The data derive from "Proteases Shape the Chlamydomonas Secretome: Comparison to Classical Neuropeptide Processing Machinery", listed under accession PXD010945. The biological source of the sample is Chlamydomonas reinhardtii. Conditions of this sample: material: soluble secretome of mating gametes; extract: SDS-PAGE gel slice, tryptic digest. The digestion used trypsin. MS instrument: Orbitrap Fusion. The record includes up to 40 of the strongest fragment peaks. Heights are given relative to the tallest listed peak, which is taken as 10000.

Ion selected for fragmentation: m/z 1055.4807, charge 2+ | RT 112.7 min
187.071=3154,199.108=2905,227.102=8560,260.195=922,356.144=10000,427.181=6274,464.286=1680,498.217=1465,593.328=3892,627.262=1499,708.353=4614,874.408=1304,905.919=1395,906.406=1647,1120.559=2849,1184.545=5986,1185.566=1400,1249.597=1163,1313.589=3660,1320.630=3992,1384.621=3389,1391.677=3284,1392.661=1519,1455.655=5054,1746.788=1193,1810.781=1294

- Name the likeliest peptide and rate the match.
  EGLPEEAAESM(+15.99)LEDEGFLK, 0.99

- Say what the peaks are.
  b2 at 187.071 | int(PE-CO) at 199.108 | int(PE) at 227.102 | y2 at 260.195 | int(PEE) at 356.144 | int(PEEA) at 427.181 | y4 at 464.286 | int(PEEAA) at 498.217 | y5 at 593.328 | int(PEEAAE) at 627.262 | y6 at 708.353 | y10 at 1184.545 | y11-CH4SO at 1249.597 | y11 at 1313.589 | y12-CH4SO at 1320.630 | y12 at 1384.621 | y13 at 1455.655 | y16 at 1810.781

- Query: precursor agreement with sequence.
  The theoretical m/z is 1055.4803, which gives an error of +0.4 ppm.

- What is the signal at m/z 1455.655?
  The peak at m/z 1455.655 is assigned to y13, which represents the last 13 residues (AAESMLEDEGFLK), charge 1+.

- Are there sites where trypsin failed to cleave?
  The peptide contains none.

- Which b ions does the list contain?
  b2.